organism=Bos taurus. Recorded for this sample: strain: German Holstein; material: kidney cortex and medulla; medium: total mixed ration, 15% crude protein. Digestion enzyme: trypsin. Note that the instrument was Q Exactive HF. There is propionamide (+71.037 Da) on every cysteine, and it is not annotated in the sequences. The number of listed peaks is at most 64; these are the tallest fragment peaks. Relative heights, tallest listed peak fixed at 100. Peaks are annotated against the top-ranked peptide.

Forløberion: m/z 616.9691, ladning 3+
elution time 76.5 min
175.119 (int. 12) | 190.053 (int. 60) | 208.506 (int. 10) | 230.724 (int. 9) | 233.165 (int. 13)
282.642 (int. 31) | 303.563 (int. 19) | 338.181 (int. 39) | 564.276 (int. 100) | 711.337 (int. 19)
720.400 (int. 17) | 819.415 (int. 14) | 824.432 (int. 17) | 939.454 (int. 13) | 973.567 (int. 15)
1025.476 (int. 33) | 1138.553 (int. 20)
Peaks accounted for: 175.119 -> y1; 190.053 -> b1; 282.642 -> y4^2+; 338.181 -> y2; 564.276 -> y4; 711.337 -> y5; 824.432 -> y6; 939.454 -> y7; 1025.476 -> b8; 1138.553 -> b9
Possible identities: {"(+42.01)-M(+15.99)QLTHQLDLFPEYR": 0.99}
Modified residues: acetylation on the N-terminus and oxidation on M1; Formula: C83H125N21O25S; Calculated monoisotopic mass: 1847.8876 Da; Precursor error: -1.2 ppm; Matched intensity: 78%; Organism: Bos taurus; Observed mass: 1847.885 Da